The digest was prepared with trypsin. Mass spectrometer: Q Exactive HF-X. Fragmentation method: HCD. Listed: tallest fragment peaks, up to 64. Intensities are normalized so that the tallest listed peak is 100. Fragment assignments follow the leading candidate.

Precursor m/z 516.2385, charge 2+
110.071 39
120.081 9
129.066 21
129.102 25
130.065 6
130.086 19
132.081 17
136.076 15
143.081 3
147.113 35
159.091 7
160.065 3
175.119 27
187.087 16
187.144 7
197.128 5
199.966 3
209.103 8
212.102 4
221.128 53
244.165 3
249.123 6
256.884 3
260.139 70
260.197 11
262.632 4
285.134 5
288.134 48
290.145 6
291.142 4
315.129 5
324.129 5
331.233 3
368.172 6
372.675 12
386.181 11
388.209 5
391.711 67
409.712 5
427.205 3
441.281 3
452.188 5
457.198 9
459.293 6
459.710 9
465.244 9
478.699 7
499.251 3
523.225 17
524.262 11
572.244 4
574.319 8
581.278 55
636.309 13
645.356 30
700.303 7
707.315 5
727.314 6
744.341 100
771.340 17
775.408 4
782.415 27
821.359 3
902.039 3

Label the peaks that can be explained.
175.119 y1 | 290.145 y2 | 427.205 y3 | 524.262 y4 | 262.632 y4++ | 581.278 y5 | 291.142 y5++ | 744.341 y6 | 372.675 y6++ | 288.134 b2 | 727.314 y6-NH3 | 457.198 y7-NH3++ | 260.139 a2 | 110.071 imm H | 136.076 imm Y | 159.091 imm W

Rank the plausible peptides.
* TWYGPHDR	99%

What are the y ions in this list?
y1, y2, y3, y4, y5 and y6.

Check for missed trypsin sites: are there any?
None.